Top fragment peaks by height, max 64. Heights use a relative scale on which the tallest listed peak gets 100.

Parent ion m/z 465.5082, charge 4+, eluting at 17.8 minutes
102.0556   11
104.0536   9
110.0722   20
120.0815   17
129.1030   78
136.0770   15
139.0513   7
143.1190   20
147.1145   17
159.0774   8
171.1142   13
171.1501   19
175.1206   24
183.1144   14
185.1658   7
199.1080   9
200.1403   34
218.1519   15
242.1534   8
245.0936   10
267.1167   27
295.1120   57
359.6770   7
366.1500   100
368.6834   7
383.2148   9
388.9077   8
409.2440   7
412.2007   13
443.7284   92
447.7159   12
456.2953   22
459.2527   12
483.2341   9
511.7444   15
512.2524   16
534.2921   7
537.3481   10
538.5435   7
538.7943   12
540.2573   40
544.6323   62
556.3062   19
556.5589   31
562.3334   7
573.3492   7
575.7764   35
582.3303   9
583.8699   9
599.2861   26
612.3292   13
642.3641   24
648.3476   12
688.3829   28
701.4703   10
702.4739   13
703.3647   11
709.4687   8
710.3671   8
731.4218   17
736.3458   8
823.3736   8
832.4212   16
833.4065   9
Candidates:
1) NLVRLIAGGAASHSEHAR [99%]
Mods: none | Chemical formula: C78H131N29O24 | Intensity explained: 31% | Backbone bonds with an ion: 14 of 17 | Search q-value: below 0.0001 | Source protein: Carbon monoxide dehydrogenase (DEACI_1305, A0A8S0WZ83) | Measured neutral mass: 1858.004 Da | Stretches of unproven order: V3-R4, H16-A17
Ion assignments:
175.1206: y1 +R
383.2148: y3 +HA
512.2524: y4 +E
599.2861: y5 +S
736.3458: y6 +H
368.6834: y6^2
823.3736: y7 +S
412.2007: y7^2
447.7159: y8^2 +A
483.2341: y9^2 +A
511.7444: y10^2 +G
540.2573: y11^2 +G
575.7764: y12^2 +A
544.6323: y16^3
582.3303: y17^3 +L
242.1534: b4^2
709.4687: b6 +LI
562.3334: b12^2
359.6770: y6-H2O^2
200.1403: a2
102.0556: imm. E
110.0722: imm. H

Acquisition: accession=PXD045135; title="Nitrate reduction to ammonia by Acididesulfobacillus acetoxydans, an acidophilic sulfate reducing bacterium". Sampled organism(s): Acididesulfobacillus acetoxydans. Recorded for this sample: strain: DSM 29876; material: cells; medium: anoxic basal medium with glycerol and yeast extract; time: mid-exponential phase; treatment: sulfate as electron acceptor (20 mM sulfate). Digestion enzyme: trypsin. The fragmentation method was HCD, and the measurements were made on Orbitrap Exploris 480.